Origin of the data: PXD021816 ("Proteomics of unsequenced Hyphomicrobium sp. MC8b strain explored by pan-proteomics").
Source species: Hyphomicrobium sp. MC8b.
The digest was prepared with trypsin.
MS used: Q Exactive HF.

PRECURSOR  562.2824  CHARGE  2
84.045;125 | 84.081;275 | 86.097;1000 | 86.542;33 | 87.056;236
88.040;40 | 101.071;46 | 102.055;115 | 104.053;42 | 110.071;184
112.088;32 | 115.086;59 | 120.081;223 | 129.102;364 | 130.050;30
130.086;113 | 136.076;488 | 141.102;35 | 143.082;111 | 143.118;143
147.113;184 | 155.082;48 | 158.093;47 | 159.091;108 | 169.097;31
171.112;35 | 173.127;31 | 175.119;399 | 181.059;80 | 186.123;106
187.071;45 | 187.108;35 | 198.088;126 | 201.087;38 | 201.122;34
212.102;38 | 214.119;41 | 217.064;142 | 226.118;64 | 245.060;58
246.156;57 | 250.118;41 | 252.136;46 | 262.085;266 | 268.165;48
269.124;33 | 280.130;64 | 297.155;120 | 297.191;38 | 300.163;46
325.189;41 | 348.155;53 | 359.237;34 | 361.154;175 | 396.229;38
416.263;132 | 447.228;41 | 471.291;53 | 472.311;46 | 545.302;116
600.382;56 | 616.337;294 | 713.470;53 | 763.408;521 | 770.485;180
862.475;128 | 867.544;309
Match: unassigned